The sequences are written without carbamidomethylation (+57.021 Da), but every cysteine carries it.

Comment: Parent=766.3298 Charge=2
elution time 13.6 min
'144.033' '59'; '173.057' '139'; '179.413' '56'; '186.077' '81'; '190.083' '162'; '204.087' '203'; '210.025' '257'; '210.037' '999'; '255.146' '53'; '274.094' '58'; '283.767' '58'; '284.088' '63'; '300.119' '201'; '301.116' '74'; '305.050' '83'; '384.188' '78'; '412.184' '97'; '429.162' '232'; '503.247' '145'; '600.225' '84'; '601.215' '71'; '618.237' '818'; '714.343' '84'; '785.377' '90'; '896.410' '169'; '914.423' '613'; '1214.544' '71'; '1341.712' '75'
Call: KAESSPNAEPSDEGN 90%
Elemental formula: C60H94N18O29 | Precursor error: +1.1 ppm | Explained intensity: 59% | Backbone bonds with an ion: 5 of 14 | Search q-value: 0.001 | Protein match: SPARC-like protein 1 (Sparcl1, P70663) | Protein positions: 396-410 | Peptide ends: one end was not made by the enzyme | Order taken from the database: K1-S5, P6-N7, P10-E13, G14-N15
Peak identities: 173.06 [y2-NH3], 190.08 [y2], 300.12 [int. PSD], 301.12 [y3-H2O], 384.19 [b8-H2O²⁺], 412.18 [int. PNAE], 429.16 [int. EPSD], 503.25 [b5], 600.23 [y6-H2O], 601.22 [y6-NH3], 618.24 [y6], 714.34 [b7], 785.38 [b8], 896.41 [b9-H2O], 914.42 [b9]

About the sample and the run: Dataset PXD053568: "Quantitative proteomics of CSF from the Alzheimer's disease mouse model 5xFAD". The sample is from Mus musculus. Sample details: material: cerebrospinal fluid. Cleavage enzyme: trypsin. Run on Q Exactive HF, fragmented with HCD.